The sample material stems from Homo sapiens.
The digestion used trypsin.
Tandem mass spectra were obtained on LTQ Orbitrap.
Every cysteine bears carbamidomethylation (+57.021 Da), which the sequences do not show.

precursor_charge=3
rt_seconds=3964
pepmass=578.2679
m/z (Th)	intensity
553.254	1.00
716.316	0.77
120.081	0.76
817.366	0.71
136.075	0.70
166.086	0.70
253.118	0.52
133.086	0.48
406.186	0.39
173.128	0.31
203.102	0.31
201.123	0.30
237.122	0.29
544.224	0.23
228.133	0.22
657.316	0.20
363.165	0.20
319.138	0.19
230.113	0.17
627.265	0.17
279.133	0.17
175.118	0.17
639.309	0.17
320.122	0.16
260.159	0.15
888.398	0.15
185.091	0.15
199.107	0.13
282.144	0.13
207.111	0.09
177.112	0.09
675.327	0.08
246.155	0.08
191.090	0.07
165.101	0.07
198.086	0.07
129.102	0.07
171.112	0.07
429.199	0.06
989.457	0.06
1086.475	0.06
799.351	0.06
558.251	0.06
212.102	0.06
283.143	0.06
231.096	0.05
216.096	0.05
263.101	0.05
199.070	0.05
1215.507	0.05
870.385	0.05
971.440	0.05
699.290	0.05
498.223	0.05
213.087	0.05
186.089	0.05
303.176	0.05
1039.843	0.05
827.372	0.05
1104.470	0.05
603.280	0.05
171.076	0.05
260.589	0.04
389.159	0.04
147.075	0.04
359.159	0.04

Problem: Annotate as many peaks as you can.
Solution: 175.118: y(1), 246.155: y(2), 406.186: y(3), 553.254: y(4), 716.316: y(5), 817.366: y(6), 888.398: y(7), 989.457: y(8), 1104.470: y(9), 389.159: y(3)-NH3, 699.290: y(5)-NH3, 799.351: y(6)-H2O, 870.385: y(7)-H2O, 971.440: y(8)-H2O, 544.224: y(9)-NH3++, 1215.507: y(10)-H2O, 171.076: b(2)-H2O, 827.372: b(8)-H2O, 171.112: internal PT-CO, 173.128: internal SL-CO, 199.107: internal PT, 201.123: internal SL, 203.102: internal TE-CO, 213.087: internal TE-H2O, 231.096: internal TE, 120.081: Imm-F, 136.075: Imm-Y

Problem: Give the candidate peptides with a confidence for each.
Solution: TSLPTEDTATYFCAR (prob. 99%)

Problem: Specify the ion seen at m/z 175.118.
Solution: Assignment for m/z 175.118: y(1), i.e. the last residue (R), charge 1+.

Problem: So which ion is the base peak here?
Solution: m/z 553.254 is identified as y(4), representing the last 4 residues (FCAR), charge 1+.

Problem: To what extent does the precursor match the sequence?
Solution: The calculated m/z is 578.2664, so the error is +2.6 ppm.

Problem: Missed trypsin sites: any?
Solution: No site was missed.